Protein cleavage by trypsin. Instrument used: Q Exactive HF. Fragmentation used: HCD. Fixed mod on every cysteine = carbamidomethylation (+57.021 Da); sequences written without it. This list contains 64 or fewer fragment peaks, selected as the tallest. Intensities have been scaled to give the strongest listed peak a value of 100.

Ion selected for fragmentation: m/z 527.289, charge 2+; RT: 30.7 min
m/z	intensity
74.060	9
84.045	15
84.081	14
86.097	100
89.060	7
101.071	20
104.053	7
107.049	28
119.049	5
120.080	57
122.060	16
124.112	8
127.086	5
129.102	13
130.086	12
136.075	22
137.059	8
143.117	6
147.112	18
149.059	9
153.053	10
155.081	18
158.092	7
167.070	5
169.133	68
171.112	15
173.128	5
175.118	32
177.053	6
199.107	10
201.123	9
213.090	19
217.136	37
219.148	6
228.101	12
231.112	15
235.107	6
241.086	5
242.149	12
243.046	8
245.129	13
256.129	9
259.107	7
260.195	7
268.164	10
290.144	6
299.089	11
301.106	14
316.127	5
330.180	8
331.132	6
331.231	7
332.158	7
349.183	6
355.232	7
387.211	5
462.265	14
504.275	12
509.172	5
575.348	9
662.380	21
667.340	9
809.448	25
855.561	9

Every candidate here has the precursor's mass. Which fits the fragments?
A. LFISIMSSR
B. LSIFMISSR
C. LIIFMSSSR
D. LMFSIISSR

Pick D, LMFSIISSR. b and y ions matched in the spectrum: 2 for A, 4 for B, 2 for C and 7 for D.

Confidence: 0.99
Assigned peaks: 86.10: imm. L/I, 104.05: imm. M, 120.08: imm. F, 158.09: y1-NH3, 175.12: y1, 217.14: a2, 245.13: b2, 332.16: y3-NH3, 349.18: y3, 462.27: y4, 575.35: y5, 662.38: y6, 809.45: y7